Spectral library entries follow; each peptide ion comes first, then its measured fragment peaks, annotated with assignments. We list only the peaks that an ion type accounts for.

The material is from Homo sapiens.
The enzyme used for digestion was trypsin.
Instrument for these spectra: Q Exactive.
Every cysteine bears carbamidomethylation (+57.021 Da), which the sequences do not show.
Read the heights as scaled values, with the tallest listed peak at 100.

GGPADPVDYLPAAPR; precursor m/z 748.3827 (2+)
169.10 3 PA internal
175.12 4 y1
212.10 8 b3
255.14 5 y2-NH3
272.17 4 y2
283.14 3 b4
284.12 20 PAD internal
312.15 4 DPV internal
370.17 2 a5
380.16 3 b5-H2O
398.17 10 b5
475.22 3 PVDY internal
511.30 24 y5
594.28 2 b7
624.38 4 y6
787.45 14 y7
902.47 21 y8
1001.54 5 y9
1098.59 100 y10
1213.62 13 y11
Confidence: very high

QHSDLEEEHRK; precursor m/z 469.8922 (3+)
220.64 6 y3 2+
248.11 7 b2-H2O
249.10 35 b2-NH3
285.16 5 y4 2+
303.21 5 y2
349.68 8 y5 2+
440.27 11 y3
450.17 12 b4-H2O
451.16 15 b4-NH3
463.89 62 prec-H2O 3+
464.22 100 prec-NH3 3+
569.31 10 y4
698.35 18 y5
1142.54 55 y9
Confidence: very high

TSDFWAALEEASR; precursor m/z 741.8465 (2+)
159.09 10 immonium W
175.12 10 y1
189.09 3 b2
262.15 3 y2
286.10 18 b3-H2O
304.11 23 b3
314.17 9 ALE internal
333.19 3 y3
334.15 3 FW internal
462.23 13 y4
591.27 17 y5
637.27 3 b5
704.36 29 y6
708.30 3 b6
775.39 64 y7
846.43 100 y8
1032.51 68 y9
1179.58 5 y10
Confidence: very high

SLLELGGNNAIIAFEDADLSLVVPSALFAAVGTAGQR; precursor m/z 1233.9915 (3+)
175.12 1 y1
201.12 3 b2
256.13 1 PSA internal
431.14 1 EDAD internal
431.23 2 y4
443.25 3 b4
532.28 2 y5
589.30 8 y6
688.37 4 y7
759.41 6 y8
830.45 6 y9
951.48 2 b10-H2O
969.50 9 b10
977.52 9 y10
1065.55 3 b11-NH3
1082.58 8 b11
1090.60 4 y11
1178.64 4 b12-NH3
1195.67 7 b12
1248.66 2 y13
1266.70 5 b13
1345.72 100 y14
1444.79 23 y15
1543.85 21 y16
Confidence: very high